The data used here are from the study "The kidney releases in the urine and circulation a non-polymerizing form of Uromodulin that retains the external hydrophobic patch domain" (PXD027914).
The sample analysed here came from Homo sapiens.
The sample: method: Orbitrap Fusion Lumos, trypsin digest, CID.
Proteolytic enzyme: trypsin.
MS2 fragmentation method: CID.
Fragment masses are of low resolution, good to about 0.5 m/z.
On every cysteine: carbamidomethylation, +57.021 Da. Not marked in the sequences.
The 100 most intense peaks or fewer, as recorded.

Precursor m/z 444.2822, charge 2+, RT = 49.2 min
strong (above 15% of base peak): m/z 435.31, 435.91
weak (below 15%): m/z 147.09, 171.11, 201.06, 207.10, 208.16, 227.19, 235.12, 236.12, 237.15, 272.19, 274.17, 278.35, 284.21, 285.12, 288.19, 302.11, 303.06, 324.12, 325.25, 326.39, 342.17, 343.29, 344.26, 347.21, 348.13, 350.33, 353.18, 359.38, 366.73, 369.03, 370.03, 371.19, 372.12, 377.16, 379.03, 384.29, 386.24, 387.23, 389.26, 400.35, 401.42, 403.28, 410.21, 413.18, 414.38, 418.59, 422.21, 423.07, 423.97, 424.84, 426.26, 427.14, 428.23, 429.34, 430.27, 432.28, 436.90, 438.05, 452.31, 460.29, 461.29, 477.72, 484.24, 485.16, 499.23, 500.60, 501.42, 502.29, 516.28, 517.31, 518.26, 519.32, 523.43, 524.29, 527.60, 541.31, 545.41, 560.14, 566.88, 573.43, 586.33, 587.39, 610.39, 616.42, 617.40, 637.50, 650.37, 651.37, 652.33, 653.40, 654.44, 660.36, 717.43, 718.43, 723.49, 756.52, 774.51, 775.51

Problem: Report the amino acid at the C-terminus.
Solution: Lysine (K)

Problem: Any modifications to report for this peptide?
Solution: No, none.

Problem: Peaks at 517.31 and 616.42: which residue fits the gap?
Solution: Between the peaks lies a gap of 99.11, matching valine (V), for which the residue mass is 99.07.

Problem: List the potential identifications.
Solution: LGTVGLSIK (prob. 99%)

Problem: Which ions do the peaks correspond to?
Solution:
435.31	parent-H2O++
350.33	y_7-H2O++
517.31	y_5
717.43	y_7
616.42	y_6
353.18	b_4-H2O
359.38	y_7++
518.26	y_5 iso1
718.43	y_7 iso1
617.40	y_6 iso1

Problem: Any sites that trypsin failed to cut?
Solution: Zero missed sites.

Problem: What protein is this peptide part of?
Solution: Protocadherin-19 (PCDH19, Q8TAB3), residues 219 to 227.

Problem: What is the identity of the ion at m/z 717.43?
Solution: At m/z 717.43 the ion is y_7, which denotes the last 7 residues (TVGLSIK), charge 1+.